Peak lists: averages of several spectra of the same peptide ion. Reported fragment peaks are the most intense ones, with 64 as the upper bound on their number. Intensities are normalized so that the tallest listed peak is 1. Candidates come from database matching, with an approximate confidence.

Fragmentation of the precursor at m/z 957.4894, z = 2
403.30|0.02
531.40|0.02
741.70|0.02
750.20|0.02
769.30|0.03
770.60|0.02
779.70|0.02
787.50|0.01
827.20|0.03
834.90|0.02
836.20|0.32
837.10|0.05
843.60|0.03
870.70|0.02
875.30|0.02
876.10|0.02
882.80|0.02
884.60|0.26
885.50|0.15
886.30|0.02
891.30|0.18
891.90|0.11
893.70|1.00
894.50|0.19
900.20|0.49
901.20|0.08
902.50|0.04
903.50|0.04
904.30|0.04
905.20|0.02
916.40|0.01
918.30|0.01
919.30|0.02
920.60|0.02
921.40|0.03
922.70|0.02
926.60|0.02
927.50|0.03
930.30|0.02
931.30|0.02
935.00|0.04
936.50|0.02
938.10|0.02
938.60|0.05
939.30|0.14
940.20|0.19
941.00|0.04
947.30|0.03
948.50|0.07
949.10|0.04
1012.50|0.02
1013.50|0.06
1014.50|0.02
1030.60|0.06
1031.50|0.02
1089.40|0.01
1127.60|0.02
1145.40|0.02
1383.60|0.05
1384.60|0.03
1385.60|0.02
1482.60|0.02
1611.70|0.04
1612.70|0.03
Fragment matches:
| m/z | ion |
|---|---|
| 900.20 | y14^2 |
| 891.30 | y14-H2O^2 |
| 948.50 | precursor-H2O^2 |
| 1030.60 | y8 |
| 1383.60 | b11 |
| 1611.70 | b13 |
| 843.60 | y13^2 |
| 1612.70 | b13 iso1 |
| 769.30 | b6 |
| 1031.50 | y8 iso1 |
| 1012.50 | y8-H2O |
| 1145.40 | y9 |
Candidate peptides:
* DIWPTRDEIQEVERK	high, 99%
Chemical formula: C83H132N24O28; Intensity explained: 23%; Source protein: Cytoplasmic aconitate hydratase (Aco1, Q63270); Organism: Rattus norvegicus; Residues whose order the peaks leave open: W3-R6, E8-E11, V12-E13, R14-K15

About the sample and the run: Biological source: Rattus norvegicus. Which fragmentation method? CID. Fragments were measured at unit resolution, so match them within 0.5 m/z.